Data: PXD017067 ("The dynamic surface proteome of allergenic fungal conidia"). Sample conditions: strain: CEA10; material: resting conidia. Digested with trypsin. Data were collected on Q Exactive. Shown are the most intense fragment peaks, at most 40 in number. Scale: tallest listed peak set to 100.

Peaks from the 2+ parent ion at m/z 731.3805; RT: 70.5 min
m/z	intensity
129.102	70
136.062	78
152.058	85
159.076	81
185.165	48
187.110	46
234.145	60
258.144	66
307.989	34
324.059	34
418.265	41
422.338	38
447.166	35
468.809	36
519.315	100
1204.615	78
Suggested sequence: TGVSGAQDQVTAISK
P(correct): 90%
PTMs: none | Molecular formula: C60H104N18O24 | Theoretical neutral mass: 1460.7471 Da | Precursor error: -0.4 ppm | Matched intensity: 58% | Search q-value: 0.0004 | Source protein: Probable beta-glucosidase btgE (btgE, Q4WC60) | Termini: one end was not made by the enzyme | Residues the ladder does not order: T1-G2, S4-V10, A12-I13, S14-K15
Annotation:
- y1-H2O, 129.10
- b2, 159.08
- internal VS, 187.11
- y2, 234.15
- b3, 258.14
- y4, 418.27
- y5, 519.32
- y12, 1204.62